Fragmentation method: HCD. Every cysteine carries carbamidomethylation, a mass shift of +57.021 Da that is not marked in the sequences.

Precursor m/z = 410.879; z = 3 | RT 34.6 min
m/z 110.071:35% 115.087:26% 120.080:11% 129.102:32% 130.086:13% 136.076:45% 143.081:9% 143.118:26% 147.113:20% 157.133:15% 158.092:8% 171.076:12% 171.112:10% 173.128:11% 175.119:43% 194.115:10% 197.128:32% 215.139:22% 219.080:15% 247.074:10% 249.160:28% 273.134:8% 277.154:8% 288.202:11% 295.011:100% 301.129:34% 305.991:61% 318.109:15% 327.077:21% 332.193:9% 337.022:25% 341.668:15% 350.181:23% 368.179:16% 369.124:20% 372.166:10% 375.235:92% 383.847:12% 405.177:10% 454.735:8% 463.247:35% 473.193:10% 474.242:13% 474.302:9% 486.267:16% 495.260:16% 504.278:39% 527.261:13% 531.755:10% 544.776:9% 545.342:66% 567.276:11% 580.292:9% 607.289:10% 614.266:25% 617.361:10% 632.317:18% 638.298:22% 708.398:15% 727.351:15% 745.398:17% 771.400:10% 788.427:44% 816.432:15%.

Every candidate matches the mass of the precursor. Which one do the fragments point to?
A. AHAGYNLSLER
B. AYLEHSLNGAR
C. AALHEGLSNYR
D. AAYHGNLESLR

D (AAYHGNLESLR).

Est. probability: 99%
Fragment ions:
110.071: immonium H
115.087: a2
136.076: immonium Y
143.081: b2
158.092: y1-NH3
175.119: y1
288.202: y2
372.166: internal AYH
375.235: y3
454.735: y8-NH3 2+
463.247: y8 2+
486.267: y4-H2O
504.278: y4
544.776: y9 2+
580.292: y10 2+
614.266: b6
617.361: y5
727.351: b7
771.400: y7-NH3
788.427: y7